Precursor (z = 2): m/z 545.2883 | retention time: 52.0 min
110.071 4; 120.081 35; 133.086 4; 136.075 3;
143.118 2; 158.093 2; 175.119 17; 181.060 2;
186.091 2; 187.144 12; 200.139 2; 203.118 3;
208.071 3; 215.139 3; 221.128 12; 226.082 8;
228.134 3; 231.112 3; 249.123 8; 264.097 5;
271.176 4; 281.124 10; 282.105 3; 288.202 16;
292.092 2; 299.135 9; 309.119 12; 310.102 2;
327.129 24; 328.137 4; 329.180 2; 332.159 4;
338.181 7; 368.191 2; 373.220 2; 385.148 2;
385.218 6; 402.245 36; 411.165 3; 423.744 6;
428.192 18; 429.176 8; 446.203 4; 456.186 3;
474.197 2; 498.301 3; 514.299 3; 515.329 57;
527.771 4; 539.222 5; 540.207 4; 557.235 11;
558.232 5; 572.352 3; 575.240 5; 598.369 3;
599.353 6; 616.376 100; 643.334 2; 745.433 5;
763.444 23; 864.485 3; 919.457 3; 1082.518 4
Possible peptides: {"(pyro)-QNTFTLNLR": "high, 99%"}
Modifications: cyclisation to pyroglutamate on the N-terminus | Theoretical neutral mass: 1088.5615 Da | Error: +0.5 ppm | Source protein: B-cell receptor CD22 (CD22, P20273) | Position in protein: 289-297 | Stretches of unproven order: Q1-N2
Matched peaks:
110.071 4 (?); 120.081 35 (Imm-F); 133.086 4 (?); 136.075 3 (?);
143.118 2 (?); 158.093 2 (y(1)-NH3); 175.119 17 (y(1)); 181.060 2 (?);
186.091 2 (?); 187.144 12 (int. TL-CO); 200.139 2 (int. LN-CO); 203.118 3 (?);
208.071 3 (b(2)-H2O); 215.139 3 (int. TL); 221.128 12 (int. TF-CO); 226.082 8 (b(2));
228.134 3 (int. LN); 231.112 3 (int. TF-H2O); 249.123 8 (int. TF); 264.097 5 (?);
271.176 4 (y(2)-NH3); 281.124 10 (?); 282.105 3 (?); 288.202 16 (y(2));
292.092 2 (?); 299.135 9 (a(3)); 309.119 12 (b(3)-H2O); 310.102 2 (b(3)-NH3);
327.129 24 (b(3)); 328.137 4 (?); 329.180 2 (int. TLN); 332.159 4 (?);
338.181 7 (?); 368.191 2 (?); 373.220 2 (y(6)-H2O++); 385.148 2 (?);
385.218 6 (y(3)-NH3); 402.245 36 (y(3)); 411.165 3 (?); 423.744 6 (y(7)-H2O++);
428.192 18 (?); 429.176 8 (?); 446.203 4 (a(4)); 456.186 3 (b(4)-H2O);
474.197 2 (b(4)); 498.301 3 (y(4)-NH3); 514.299 3 (?); 515.329 57 (y(4));
527.771 4 (?); 539.222 5 (?); 540.207 4 (?); 557.235 11 (b(5)-H2O);
558.232 5 (?); 572.352 3 (?); 575.240 5 (b(5)); 598.369 3 (y(5)-H2O);
599.353 6 (y(5)-NH3); 616.376 100 (y(5)); 643.334 2 (?); 745.433 5 (y(6)-H2O);
763.444 23 (y(6)); 864.485 3 (y(7)); 919.457 3 (?); 1082.518 4 (?)

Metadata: The origin of the sample is Homo sapiens. Proteins were subjected to digestion with trypsin. The method of fragmentation was HCD.